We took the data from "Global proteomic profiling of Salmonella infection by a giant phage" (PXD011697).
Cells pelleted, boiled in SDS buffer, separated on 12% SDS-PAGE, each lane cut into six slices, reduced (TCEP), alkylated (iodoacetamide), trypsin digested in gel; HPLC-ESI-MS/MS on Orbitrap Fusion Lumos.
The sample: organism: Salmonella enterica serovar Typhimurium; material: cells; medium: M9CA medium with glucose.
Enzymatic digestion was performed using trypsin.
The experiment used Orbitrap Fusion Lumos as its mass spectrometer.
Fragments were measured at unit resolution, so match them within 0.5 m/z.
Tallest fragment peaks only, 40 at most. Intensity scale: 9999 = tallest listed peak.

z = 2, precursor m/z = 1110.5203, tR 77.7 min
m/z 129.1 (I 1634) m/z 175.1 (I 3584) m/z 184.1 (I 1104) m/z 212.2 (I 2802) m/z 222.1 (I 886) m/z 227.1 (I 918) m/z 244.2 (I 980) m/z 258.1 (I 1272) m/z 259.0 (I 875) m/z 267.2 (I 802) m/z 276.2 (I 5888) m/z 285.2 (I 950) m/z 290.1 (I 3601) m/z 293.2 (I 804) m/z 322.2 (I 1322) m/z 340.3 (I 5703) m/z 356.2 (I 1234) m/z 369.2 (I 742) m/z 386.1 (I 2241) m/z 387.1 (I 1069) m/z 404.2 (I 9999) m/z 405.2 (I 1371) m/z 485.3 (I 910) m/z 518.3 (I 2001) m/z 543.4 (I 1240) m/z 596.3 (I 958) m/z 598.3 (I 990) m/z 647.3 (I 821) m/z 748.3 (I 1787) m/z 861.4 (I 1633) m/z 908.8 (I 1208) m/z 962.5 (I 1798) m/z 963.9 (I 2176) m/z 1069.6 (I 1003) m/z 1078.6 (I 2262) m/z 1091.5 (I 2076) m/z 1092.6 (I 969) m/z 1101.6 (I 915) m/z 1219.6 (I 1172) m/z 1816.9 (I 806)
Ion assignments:
175.1  y1
290.1  y2
405.2  y3
518.3  y4
647.3  y5
748.3  y6
861.4  y7
962.5  y8
1091.5  y9
1219.6  y10
1816.9  y15
276.2  b2
404.2  b3
258.1  b2-H2O
386.1  b3-H2O
908.8  y15++ or b15++
1101.6  parent-H2O++
1092.6  y9 13C
Sequences that fit:
  M(+15.99)KQPEEELQETLTELDDR 99%
PTMs: oxidation on M1
Theoretical neutral mass: 2219.0264 Da
Precursor error: -0.1 ppm
Share of listed intensity explained: 58%
Bond coverage: 12 of 17
Measured neutral mass: 2219.026 Da
Order taken from the database: M1-K2, P4-L8